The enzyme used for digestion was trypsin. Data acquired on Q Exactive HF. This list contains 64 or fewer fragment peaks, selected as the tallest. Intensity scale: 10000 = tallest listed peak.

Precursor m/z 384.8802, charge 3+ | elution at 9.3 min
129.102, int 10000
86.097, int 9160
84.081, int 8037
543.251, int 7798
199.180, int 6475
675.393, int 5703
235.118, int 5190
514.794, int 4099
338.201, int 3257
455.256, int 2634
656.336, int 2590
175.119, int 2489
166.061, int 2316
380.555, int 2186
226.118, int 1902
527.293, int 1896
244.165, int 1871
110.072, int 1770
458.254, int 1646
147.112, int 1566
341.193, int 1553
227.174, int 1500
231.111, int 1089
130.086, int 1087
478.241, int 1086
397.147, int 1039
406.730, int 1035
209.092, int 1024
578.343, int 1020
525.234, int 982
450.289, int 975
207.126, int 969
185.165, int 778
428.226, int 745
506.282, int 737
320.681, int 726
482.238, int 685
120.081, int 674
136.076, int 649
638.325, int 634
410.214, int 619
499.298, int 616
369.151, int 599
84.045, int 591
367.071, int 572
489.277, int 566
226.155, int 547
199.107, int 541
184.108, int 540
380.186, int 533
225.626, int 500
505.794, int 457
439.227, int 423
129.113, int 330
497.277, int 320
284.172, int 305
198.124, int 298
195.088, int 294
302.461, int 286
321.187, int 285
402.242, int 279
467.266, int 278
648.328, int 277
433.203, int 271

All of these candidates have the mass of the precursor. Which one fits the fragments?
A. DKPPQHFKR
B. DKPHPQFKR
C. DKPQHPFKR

Final answer: B, DKPHPQFKR.

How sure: almost certain, 99%
Annotated peaks: 175.119 y_1, 578.343 y_4, 675.393 y_5, 338.201 y_5^2, 406.730 y_6^2, 455.256 y_7^2, 478.241 b_4, 226.118 b_2-18, 231.111 b_4-17^2, 84.045 Imm-Q-17, 84.081 Imm-K-17, 110.072 Imm-H, 120.081 Imm-F, 129.113 Imm-R